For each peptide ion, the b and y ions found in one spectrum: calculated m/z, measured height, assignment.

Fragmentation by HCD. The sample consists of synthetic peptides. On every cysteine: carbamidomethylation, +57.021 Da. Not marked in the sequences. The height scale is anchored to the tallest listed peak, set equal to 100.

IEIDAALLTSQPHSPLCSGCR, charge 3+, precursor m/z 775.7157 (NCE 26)
175.119,11 "y1"
243.134,100 "b2"
356.218,6 "b3"
471.245,6 "b4"
542.282,6 "b5"
585.761,27 "y10^2+"
613.319,33 "b6"
649.790,5 "y11^2+"
693.306,33 "y12^2+"
726.403,25 "b7"
743.830,74 "y13^2+"
800.372,89 "y14^2+"
849.371,23 "y7"
856.914,67 "y15^2+"
892.433,48 "y16^2+"
927.951,30 "y17^2+"
936.403,15 "y8"
985.465,62 "y18^2+"
1042.007,75 "y19^2+"
1106.528,19 "y20^2+"
1170.514,24 "y10"

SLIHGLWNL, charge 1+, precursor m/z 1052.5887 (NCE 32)
201.123,5 "b2"
246.145,3 "y2"
314.207,4 "b3"
432.224,4 "y3"
451.266,52 "b4"
508.288,100 "b5"
621.372,82 "b6"
739.389,59 "y6"
807.451,24 "b7"
852.473,5 "y7"
921.494,25 "b8"

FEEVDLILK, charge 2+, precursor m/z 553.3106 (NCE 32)
147.113,15 "y1"
260.197,25 "y2"
277.118,64 "b2"
350.734,1 "y6^2+"
373.281,14 "y3"
406.161,14 "b3"
486.365,15 "y4"
505.229,1 "b4"
601.392,25 "y5"
620.256,2 "b5"
700.460,32 "y6"
733.340,3 "b6"
829.503,100 "y7"
846.424,1 "b7"
958.546,35 "y8"

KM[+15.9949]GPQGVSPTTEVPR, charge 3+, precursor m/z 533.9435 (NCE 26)
175.119,2 "y1"
186.124,1 "y3^2+"
272.172,10 "y2"
276.138,3 "b2"
279.639,2 "b5^2+"
301.169,3 "y5^2+"
308.150,7 "b6^2+"
333.159,2 "b3"
351.693,2 "y6^2+"
357.684,11 "b7^2+"
371.240,14 "y3"
400.219,100 "y7^2+"
401.200,32 "b8^2+"
443.735,39 "y8^2+"
449.726,4 "b9^2+"
500.283,18 "y4"
558.270,14 "b5"
601.330,40 "y5"
615.292,34 "b6"
615.295,34 "b12^2+"
662.846,1 "y13^2+"
702.378,30 "y6"
713.356,3 "b14^2+"
714.360,46 "b7"
799.431,85 "y7"
801.392,50 "b8"
886.463,43 "y8"
999.493,2 "b10"
1042.553,2 "y10"

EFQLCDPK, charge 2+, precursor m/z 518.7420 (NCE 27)
147.113,7 "y1"
244.166,100 "y2"
260.115,2 "y4^2+"
277.118,6 "b2"
359.193,14 "y3"
380.687,7 "y6^2+"
405.177,9 "b3"
454.221,4 "y7^2+"
519.223,73 "y4"
632.307,68 "y5"
760.366,33 "y6"
793.319,2 "b6"